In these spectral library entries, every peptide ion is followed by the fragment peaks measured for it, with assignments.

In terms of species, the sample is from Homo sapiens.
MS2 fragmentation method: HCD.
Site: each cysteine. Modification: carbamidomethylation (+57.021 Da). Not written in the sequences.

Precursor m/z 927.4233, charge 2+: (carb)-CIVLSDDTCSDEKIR
> 129.102;7
> 130.086;2
> 133.042;10 [imm. C(cam)]
> 138.055;4
> 147.112;2
> 172.072;6
> 175.119;11 [y1]
> 176.049;16 [a1]
> 185.165;6 [int IV-CO]
> 201.087;4
> 204.044;100 [b1]
> 206.039;3
> 213.159;3 [int IV]
> 215.139;2
> 216.097;3
> 226.118;21
> 230.094;2
> 234.310;3
> 240.135;2
> 246.126;8
> 258.090;15
> 269.123;3
> 272.105;2
> 274.123;11
> 280.165;2
> 288.202;3 [y2]
> 317.128;99 [b2]
> 319.125;3
> 371.174;14
> 373.189;3
> 388.202;3 [a3]
> 416.196;37 [b3]
> 416.298;7 [y3]
> 536.225;2
> 545.341;17 [y4]
> 656.852;4
> 663.785;3
> 693.266;2
> 702.383;7
> 719.844;2
> 720.329;2
> 720.848;2
> 739.409;3
> 747.403;7 [y6]
> 803.411;10
> 841.936;3
> 842.435;4
> 899.436;2
> 907.439;7 [y7]
> 908.430;2
> 1008.482;18 [y8]
> 1099.549;2
> 1123.509;13 [y9]
> 1215.648;3
> 1221.516;2 [y10-NH3]
> 1238.530;16 [y10]
> 1308.558;3
> 1312.704;26
> 1325.565;41 [y11]
> 1385.654;3
> 1420.649;3 [y12-H2O]
> 1421.627;4 [y12-NH3]
> 1438.651;30 [y12]
> 1537.720;14 [y13]
Estimated confidence: very strong

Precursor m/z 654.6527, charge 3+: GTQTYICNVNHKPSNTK
> 129.102;50 [y1-H2O]
> 130.086;3 [y1-NH3]
> 131.081;6 [a2]
> 136.076;11 [imm. Y]
> 141.066;11 [b2-H2O]
> 147.113;10 [y1]
> 158.092;5
> 159.076;5 [b2]
> 169.097;2
> 175.119;9
> 185.091;2
> 212.103;5
> 213.086;2
> 226.118;18
> 230.113;6
> 237.123;9
> 246.181;8
> 248.160;4 [y2]
> 249.160;6
> 258.144;3
> 265.118;6
> 266.161;4
> 269.124;7 [b3-H2O]
> 275.081;4
> 275.207;8
> 325.187;18
> 327.108;3
> 345.119;4
> 360.166;3
> 362.203;3 [y3]
> 370.171;4 [b4-H2O]
> 374.149;3 [int CNV]
> 375.234;4
> 376.238;5
> 380.203;3 [int NHK]
> 410.240;2
> 436.255;4
> 449.235;3 [y4]
> 471.292;100
> 486.291;4
> 527.245;3
> 528.277;3 [y5-H2O]
> 546.288;30 [y5]
> 590.294;3
> 596.296;3
> 637.264;5
> 637.335;3
> 640.810;3 [y11-H2O++]
> 641.306;5 [y11-NH3++]
> 649.816;12 [y11++]
> 674.382;7 [y6]
> 685.401;3
> 697.849;3 [y12-NH3++]
> 706.363;6 [y12++]
> 709.373;3
> 753.348;5
> 787.891;6 [y13++]
> 811.445;4 [y7]
> 838.415;4 [y14++]
> 838.913;4 [y14++ M+1]
> 908.454;4 [y8-NH3]
> 925.484;6 [y8]
> 1138.603;3 [y10]
> 1298.625;5 [y11]
Estimated confidence: very strong

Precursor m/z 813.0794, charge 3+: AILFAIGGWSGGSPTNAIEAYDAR
> 120.081;5 [imm. F]
> 157.134;24 [a2]
> 158.093;4 [y1-NH3]
> 159.092;12 [imm. W]
> 171.114;6 [int IG]
> 175.120;9 [y1]
> 185.129;35 [b2]
> 199.108;5 [int PT]
> 219.114;5 [int FA]
> 233.166;7 [int LF-CO]
> 243.134;4 [int IE]
> 246.157;77 [y2]
> 253.192;6
> 256.166;6
> 261.161;11 [int LF]
> 287.176;3
> 290.150;4
> 295.141;7 [int PTN-H2O]
> 298.214;31 [b3]
> 301.130;4 [int GGW]
> 313.153;9 [int PTN]
> 332.198;23 [int LFA]
> 361.184;14 [y3]
> 369.251;11
> 375.241;7
> 384.189;14 [int PTNA]
> 400.261;5
> 403.235;30
> 417.287;9 [a4]
> 445.283;16 [b4]
> 452.253;4
> 471.298;8
> 488.325;15 [a5]
> 516.320;42 [b5]
> 524.248;22 [y4]
> 571.228;6
> 573.343;7
> 584.382;5
> 585.263;5
> 589.237;6
> 595.286;48 [y5]
> 601.409;4 [a6]
> 602.290;4 [y11-NH3++]
> 610.801;15 [y11++]
> 629.404;11 [b6]
> 672.298;6
> 706.318;8 [y6-H2O]
> 724.328;100 [y6]
> 743.450;4 [b8]
> 837.413;59 [y7]
> 908.451;26 [y8]
> 915.396;4
> 929.533;5 [b9]
> 972.419;11
> 1022.494;23 [y9]
> 1085.505;6
> 1123.543;10 [y10]
> 1202.584;7 [y11-H2O]
> 1203.577;9 [y11-NH3]
> 1220.595;37 [y11]
> 1307.629;4 [y12]
> 1364.646;4 [y13]
> 1421.670;7 [y14]
> 1508.702;6 [y15]
Estimated confidence: very strong

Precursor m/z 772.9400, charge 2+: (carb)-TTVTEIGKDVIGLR
> 120.081;8
> 129.103;31
> 130.086;14
> 136.077;6
> 147.113;22
> 159.092;8
> 173.129;24 [int TV-CO]
> 175.120;32 [y1]
> 184.072;21
> 185.091;6
> 201.124;13 [int TV]
> 202.082;7
> 204.134;20
> 210.088;36
> 228.098;87 [b2-H2O]
> 231.098;18 [int TE]
> 234.239;7
> 246.109;19 [b2]
> 254.150;33
> 272.161;24
> 273.156;14
> 284.162;12
> 286.178;5
> 301.152;27 [int GKD]
> 325.186;6
> 327.166;33 [b3-H2O]
> 345.178;28 [b3]
> 345.222;9 [y3]
> 357.251;9
> 384.189;54
> 385.200;7
> 385.247;8
> 390.214;56
> 402.199;15
> 413.218;6
> 428.214;37 [b4-H2O]
> 446.223;7 [b4]
> 455.226;74
> 458.308;7 [y4]
> 471.292;6
> 485.808;5 [y9++]
> 503.299;14
> 543.324;7
> 557.254;20 [b5-H2O]
> 557.380;41 [y5]
> 571.323;16
> 574.327;5
> 600.852;18 [y11++]
> 628.335;5
> 672.404;20 [y6]
> 683.412;5
> 729.476;6
> 731.424;8
> 751.434;7
> 764.426;6 [parent-NH3++]
> 800.502;13 [y7]
> 857.521;100 [y8]
> 970.606;59 [y9]
> 972.629;5
> 1099.651;35 [y10]
> 1100.638;16
> 1200.696;79 [y11]
> 1202.673;6
> 1299.749;6 [y12]
Estimated confidence: strong

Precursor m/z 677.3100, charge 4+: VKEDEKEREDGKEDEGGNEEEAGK
> 186.123;3 [y2-H2O]
> 204.134;12 [y2]
> 228.171;20 [b2]
> 275.171;14 [y3]
> 357.213;3 [b3]
> 404.213;3 [y4]
> 472.239;4 [b4]
> 533.256;9 [y5]
> 563.263;10 [b14+++]
> 571.323;9
> 600.273;7
> 606.276;8 [b15+++]
> 606.947;4
> 630.296;3
> 631.343;16
> 644.290;8 [b17+++]
> 648.279;11
> 648.527;9
> 652.537;36 [y23++++]
> 652.786;45 [y23++++ M+1]
> 656.303;3
> 660.317;24
> 662.297;8 [y6]
> 662.546;3
> 664.540;3
> 666.296;4
> 667.042;3
> 667.319;2
> 667.825;13
> 668.313;4
> 668.813;4
> 669.284;3
> 672.805;17 [parent-H2O++++]
> 673.052;44 [parent-NH3++++]
> 673.294;38
> 673.546;20
> 684.253;9
> 702.969;3
> 722.352;3 [b12++]
> 724.800;4 [y14++]
> 725.316;12 [b19+++]
> 725.642;3
> 730.798;3
> 745.650;4 [y20+++]
> 745.991;10
> 746.314;3
> 768.329;7 [b20+++]
> 769.002;4
> 778.328;3
> 781.336;3
> 784.000;14 [y21+++]
> 784.989;4
> 811.347;16 [b21+++]
> 821.009;16
> 823.822;2
> 827.013;100 [y22+++]
> 833.359;4 [y8]
> 835.364;11
> 854.380;4
> 869.711;15 [y23+++]
> 873.716;3
> 890.377;13 [y9]
> 896.874;4
> 1019.425;4 [y10]
Estimated confidence: very strong

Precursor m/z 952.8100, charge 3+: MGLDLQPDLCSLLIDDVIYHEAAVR
> 197.128;14
> 199.181;14
> 201.087;13
> 201.124;34
> 213.087;13
> 227.176;30
> 228.135;12
> 229.119;13
> 242.150;39 [int AAV]
> 246.155;14
> 263.139;100
> 286.139;28 [int GLD]
> 302.152;14 [b3]
> 302.697;15
> 357.177;11 [int DLQ]
> 416.262;15 [y4]
> 417.179;73 [b4]
> 486.203;17 [int PDLC]
> 502.269;13 [a5]
> 520.205;12
> 530.263;26 [b5]
> 545.311;15 [y5]
> 548.201;40
> 573.237;11
> 597.359;31
> 603.313;28
> 658.321;36 [b6]
> 660.324;11
> 661.284;13
> 668.306;27
> 678.296;12
> 682.359;49 [y6]
> 686.311;14
> 743.441;42
> 799.401;15
> 845.422;46 [y7]
> 856.525;11
> 881.420;12
> 910.441;11
> 943.993;33
> 948.460;10
> 958.516;49 [y8]
> 985.554;39
> 1057.572;28 [y9]
> 1100.073;51 [y19++]
> 1100.561;80
> 1114.613;95
> 1115.587;31
> 1142.536;12
> 1155.566;29 [y10-NH3]
> 1172.598;28 [y10]
> 1173.601;29 [y10 M+1]
> 1227.685;63
> 1287.632;89 [y11]
> 1297.660;12
> 1340.772;42
> 1400.721;87 [y12]
> 1405.686;11
> 1436.693;14
> 1513.811;54 [y13]
> 1626.873;15 [y14]
> 1647.884;18
> 1713.898;27 [y15]
> 1873.955;12 [y16]
Estimated confidence: very strong